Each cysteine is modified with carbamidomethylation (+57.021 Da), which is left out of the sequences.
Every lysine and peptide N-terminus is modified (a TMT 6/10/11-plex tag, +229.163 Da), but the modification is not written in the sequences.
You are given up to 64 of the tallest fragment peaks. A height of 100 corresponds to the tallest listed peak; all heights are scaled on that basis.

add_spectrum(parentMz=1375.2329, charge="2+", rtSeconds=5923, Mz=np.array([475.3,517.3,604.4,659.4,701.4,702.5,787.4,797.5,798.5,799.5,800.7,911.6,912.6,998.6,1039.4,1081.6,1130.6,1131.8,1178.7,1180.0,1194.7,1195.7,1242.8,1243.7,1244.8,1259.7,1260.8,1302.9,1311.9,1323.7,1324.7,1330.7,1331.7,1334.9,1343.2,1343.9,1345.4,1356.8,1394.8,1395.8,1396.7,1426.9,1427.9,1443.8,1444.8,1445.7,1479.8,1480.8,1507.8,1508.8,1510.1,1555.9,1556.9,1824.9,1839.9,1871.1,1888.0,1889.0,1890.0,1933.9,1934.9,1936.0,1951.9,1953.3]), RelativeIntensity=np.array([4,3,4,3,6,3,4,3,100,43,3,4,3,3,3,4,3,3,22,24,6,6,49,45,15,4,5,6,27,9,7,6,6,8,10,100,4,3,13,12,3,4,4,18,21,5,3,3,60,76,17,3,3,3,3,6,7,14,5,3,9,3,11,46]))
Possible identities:
- GTEAAGAM[Oxidation]FLEAIPM[Oxidation]SIPPEVK | 0.99
Theoretical neutral mass: 2748.4484 Da | Error: +1.0 ppm | Cleavages seen: 13 of 21 | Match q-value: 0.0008 | Order taken from the database: G1-E3, G6-A7, M8-L10, P14-M15, V21-K22
Interpreted peaks:
y2: 475.3
y3: 604.4
y4: 701.4
y5: 798.5
y6: 911.6
y7: 998.6
y9: 1242.8
y11: 1426.9
y12: 1555.9
b3: 517.3
b5: 659.4
b7: 787.4
b10: 1194.7
b11: 1323.7
b12: 1394.8
b13: 1507.8
b17: 1951.9
b17-H2O: 1933.9
b17-NH3: 1934.9
a13: 1479.8
y4 iso1: 702.5
y5 iso1: 799.5
y9 iso1: 1243.7
b11 iso1: 1324.7
b12 iso1: 1395.8
y11 iso1: 1427.9
y12 iso1: 1556.9
b17-NH3 iso1: 1936.0

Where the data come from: The biological source of the sample is Homo sapiens. Protein cleavage by trypsin. Precursors were fragmented using CID; instrument: Orbitrap Fusion Lumos. Fragment m/z values are accurate only to about 0.5.